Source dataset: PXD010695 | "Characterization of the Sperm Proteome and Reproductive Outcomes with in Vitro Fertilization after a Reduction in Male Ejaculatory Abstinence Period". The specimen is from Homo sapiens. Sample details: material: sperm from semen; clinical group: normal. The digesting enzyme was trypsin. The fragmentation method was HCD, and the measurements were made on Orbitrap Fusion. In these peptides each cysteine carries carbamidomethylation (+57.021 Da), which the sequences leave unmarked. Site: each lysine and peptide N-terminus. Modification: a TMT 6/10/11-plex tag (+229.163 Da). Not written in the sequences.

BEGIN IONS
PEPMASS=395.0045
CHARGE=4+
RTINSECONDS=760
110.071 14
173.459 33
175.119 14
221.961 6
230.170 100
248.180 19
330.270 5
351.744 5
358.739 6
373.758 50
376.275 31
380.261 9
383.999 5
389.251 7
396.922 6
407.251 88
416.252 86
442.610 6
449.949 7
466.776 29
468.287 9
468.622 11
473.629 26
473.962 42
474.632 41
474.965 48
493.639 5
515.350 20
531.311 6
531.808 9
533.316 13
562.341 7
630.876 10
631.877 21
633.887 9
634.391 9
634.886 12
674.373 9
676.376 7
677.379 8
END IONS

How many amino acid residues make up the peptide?
Residues: 7.

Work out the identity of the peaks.
230.170 [tag ion], 407.251 [b3-H2O++], 416.252 [b3++], 373.758 [y4++], 376.275 [y1], 466.776 [b4++], 515.350 [y2-NH3], 358.739 [b2++]

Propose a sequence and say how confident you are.
  EKDTIRK [0.95]